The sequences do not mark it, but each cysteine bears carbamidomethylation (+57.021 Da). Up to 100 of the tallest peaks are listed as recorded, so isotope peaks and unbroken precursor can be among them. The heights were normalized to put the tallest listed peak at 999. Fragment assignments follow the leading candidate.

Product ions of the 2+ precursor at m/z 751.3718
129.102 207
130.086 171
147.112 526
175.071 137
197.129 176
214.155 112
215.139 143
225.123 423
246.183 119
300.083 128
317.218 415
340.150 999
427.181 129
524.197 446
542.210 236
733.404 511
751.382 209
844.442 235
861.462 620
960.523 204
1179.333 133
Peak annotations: 147.112 y1+; 246.183 y2+; 317.218 y3+; 733.404 y7+; 861.462 y8+; 960.523 y9+; 225.123 b2+; 340.150 b3+; 427.181 b4+; 542.210 b5+; 129.102 y1-H2O+; 130.086 y1-NH3+; 844.442 y8-NH3+; 524.197 b5-H2O+; 197.129 a2+
Ranked matches: {"(pyro)-QLDSDVQTDTVAVK": "firm, 99%"}
PTMs: cyclisation to pyroglutamate on the N-terminus | Mass error: -1.1 ppm | Backbone bonds with an ion: 9 of 13 | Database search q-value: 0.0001 | Precursor neutral mass: 1500.729 Da | Residues the ladder does not order: Q1-L2, T8-V11

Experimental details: Sample origin: Caenorhabditis elegans. The study asks how C. elegans encodes a learned salt concentration, and seeks neuronal targets of the kinase PKC-1. Neuron-specific proteins were biotinylated by pan-neuronal TurboID and enriched with streptavidin. Total and phosphopeptide profiles were then compared between pkc-1 loss-of-function mutants and worms expressing gain-of-function pkc-1 pan-neuronally, in triplicate. Young adult worms sonicated in PTS buffer; biotinylated proteins enriched on streptavidin agarose; reduced, alkylated, trypsin digested, detergent removed, C18 desalted. Conditions of this sample: material: whole animals, neuronal proteins labelled by TurboID; genotype: pkc-1(nj3) loss of function; pan-neuronal TurboID; time: young adult; extract: streptavidin-enriched proteins, total peptides. The protease here was trypsin. Setup: Q Exactive HF, HCD.